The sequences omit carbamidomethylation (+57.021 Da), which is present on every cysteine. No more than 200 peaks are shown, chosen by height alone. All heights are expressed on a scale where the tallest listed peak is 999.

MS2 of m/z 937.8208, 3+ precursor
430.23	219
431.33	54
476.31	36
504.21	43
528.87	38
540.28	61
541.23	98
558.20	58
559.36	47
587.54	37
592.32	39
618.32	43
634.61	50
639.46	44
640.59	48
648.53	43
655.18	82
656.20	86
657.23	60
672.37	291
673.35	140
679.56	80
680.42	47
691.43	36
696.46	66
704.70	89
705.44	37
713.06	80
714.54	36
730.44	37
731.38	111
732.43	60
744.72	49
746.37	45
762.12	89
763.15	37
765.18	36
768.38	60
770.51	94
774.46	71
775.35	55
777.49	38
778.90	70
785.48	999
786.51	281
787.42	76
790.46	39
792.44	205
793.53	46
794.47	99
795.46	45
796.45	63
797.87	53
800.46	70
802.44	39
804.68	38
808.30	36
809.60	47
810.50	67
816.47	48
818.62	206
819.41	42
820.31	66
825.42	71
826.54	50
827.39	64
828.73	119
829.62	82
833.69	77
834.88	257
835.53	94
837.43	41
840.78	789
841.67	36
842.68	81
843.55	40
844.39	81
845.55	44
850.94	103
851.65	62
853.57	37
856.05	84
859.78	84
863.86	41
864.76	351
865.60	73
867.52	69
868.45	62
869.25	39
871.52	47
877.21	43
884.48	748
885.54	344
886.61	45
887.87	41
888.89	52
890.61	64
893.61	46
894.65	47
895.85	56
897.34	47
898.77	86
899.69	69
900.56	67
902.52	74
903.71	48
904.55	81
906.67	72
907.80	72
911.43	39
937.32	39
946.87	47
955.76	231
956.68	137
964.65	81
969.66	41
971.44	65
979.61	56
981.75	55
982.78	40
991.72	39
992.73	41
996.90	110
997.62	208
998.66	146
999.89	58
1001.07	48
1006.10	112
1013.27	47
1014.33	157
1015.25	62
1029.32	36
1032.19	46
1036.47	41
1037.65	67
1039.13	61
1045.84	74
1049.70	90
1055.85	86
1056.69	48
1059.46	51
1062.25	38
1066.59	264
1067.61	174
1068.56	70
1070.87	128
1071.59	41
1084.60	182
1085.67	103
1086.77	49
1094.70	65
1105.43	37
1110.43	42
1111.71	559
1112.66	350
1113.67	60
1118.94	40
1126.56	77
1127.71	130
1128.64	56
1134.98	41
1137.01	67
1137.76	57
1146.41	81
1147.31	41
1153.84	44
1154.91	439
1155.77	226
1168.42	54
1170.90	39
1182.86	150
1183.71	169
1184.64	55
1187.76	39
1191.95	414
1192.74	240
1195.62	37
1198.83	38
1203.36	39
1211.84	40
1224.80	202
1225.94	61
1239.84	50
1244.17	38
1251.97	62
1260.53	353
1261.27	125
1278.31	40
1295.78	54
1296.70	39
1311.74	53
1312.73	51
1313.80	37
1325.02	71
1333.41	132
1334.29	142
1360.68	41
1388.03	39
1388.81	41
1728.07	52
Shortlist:
1. EYPNPNQKLPENYLNLVLNQPWK	confident, 99%
Monoisotopic mass: 2810.4392 Da; Mass error: +0.5 ppm; Matched intensity: 47%; Bonds covered: 14 of 22; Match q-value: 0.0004
Assignments:
mz,ion
430.23,y(3)
672.37,y(5)
785.48,y(6)
884.48,y(7)
997.62,y(8)
1111.71,y(9)
1224.80,y(10)
864.76,y(14)^2
1154.91,y(19)^2
1260.53,y(21)^2
840.78,y(21)^3
504.21,b(4)
971.44,b(8)
1084.60,b(9)
656.20,b(11)^2
794.47,b(13)^2
850.94,b(14)^2
964.65,b(16)^2
1014.33,b(17)^2
1070.87,b(18)^2
1127.71,b(19)^2
1191.95,b(20)^2
1333.41,b(22)^2
825.42,b(7)-H2O
1066.59,b(9)-H2O
955.76,b(16)-H2O^2
1182.86,b(20)-H2O^2
431.33,y(3)+i
673.35,y(5)+i
786.51,y(6)+i
885.54,y(7)+i
998.66,y(8)+i
1067.61,b(9)-H2O+i
1085.67,b(9)+i
1112.66,y(9)+i
1225.94,y(10)+i

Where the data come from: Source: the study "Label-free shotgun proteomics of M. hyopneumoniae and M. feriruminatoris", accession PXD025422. The study covers Mesomycoplasma hyopneumoniae 232 and Mycoplasma feriruminatoris. Whole-proteome label-free shotgun comparison of a slow-growing mycoplasma (M. hyopneumoniae) and a fast-growing one (M. feriruminatoris) to study proteome features linked to growth rate. Cells of each species were grown in their own medium, lysed with urea or SDS buffer, with two biological replicates per condition and species. Recorded for this sample: strain: 232; material: cells; medium: Hayflick medium without glucose with 0.5% sodium pyruvate; time: 48 h growth. Digestion: trypsin. The measurements used LTQ Orbitrap Velos as the mass spectrometer and CID for fragmentation. Fragment masses are of low resolution, good to about 0.5 m/z.